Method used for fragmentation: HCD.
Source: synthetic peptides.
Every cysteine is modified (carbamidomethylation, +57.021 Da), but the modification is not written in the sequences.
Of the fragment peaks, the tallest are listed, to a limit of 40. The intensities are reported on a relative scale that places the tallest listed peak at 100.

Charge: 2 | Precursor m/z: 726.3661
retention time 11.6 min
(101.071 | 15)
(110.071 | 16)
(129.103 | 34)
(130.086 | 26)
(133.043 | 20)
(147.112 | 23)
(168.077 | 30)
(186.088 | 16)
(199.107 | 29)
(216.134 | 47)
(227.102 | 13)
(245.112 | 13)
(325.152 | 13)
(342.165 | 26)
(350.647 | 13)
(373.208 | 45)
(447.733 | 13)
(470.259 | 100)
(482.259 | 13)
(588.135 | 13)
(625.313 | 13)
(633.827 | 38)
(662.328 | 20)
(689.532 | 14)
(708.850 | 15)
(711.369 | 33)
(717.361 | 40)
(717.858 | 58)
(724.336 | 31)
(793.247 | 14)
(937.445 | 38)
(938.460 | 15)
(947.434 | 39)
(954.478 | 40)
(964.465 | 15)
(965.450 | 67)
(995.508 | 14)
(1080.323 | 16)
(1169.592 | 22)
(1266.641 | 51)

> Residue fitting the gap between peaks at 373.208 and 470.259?
The match is proline (P): gap 97.051, residue mass 97.053.

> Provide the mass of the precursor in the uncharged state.
The expression (m/z − 1.00728) × 2 evaluates to 1450.718 Da.

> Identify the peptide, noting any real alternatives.
QGPSSQRPGSPPEK
Confidence in the match: 99%
Next best: none in contention

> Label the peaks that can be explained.
y1 = 147.112 | y3 = 373.208 | y4 = 470.259 | y7 = 711.369 | y11 = 1169.592 | y12 = 1266.641 | y12^2+ = 633.827 | y13^2+ = 662.328 | b2 = 186.088 | y1-H2O = 129.103 | y1-NH3 = 130.086 | y12-NH3^2+ = 625.313 | b2-H2O = 168.077 | b7-NH3 = 724.336 | b10-H2O = 964.465 | b10-NH3 = 965.450 | a1 = 101.071 | parent-H2O^2+ = 717.361 | parent-NH3^2+ = 717.858 | int PE-CO = 199.107 | int PE = 227.102

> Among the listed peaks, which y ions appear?
y1, y3, y4, y7, y11, y12 and y13.

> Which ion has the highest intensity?
m/z 470.259 is identified as y4, representing the last 4 residues (PPEK), charge 1+.

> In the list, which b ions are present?
b2.